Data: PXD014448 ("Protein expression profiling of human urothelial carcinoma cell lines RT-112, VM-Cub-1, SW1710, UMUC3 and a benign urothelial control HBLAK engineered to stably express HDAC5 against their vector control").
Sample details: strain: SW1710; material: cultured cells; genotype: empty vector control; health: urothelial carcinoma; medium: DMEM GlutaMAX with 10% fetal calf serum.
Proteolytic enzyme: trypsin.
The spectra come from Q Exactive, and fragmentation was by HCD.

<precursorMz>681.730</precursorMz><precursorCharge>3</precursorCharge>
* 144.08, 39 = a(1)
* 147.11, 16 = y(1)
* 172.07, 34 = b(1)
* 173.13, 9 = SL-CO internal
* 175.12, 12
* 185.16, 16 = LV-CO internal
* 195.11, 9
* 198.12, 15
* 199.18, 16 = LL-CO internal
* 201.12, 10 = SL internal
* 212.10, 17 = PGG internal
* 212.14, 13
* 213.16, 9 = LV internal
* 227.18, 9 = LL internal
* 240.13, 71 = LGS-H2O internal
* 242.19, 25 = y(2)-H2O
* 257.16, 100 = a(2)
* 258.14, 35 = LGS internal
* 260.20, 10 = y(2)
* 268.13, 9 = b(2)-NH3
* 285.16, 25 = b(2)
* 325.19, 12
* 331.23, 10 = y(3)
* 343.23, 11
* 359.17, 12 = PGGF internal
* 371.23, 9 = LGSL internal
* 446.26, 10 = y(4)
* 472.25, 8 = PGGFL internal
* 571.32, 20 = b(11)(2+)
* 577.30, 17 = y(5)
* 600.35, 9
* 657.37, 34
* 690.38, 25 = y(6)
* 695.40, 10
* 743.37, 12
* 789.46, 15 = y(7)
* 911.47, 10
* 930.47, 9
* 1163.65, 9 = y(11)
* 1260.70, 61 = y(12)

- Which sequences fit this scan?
  (cam)-NLGSLLKPGGFLVIMDALK
Assignment confidence: 85%

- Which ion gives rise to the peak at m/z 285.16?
  m/z 285.16 is b(2): the first 2 residues (NL), charge 1+.

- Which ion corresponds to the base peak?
  mz=257.16; ion=a(2); description=the first 2 residues (NL), charge 1+, minus CO

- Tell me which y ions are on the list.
  y1, y2, y3, y4, y5, y6, y7, y11 and y12.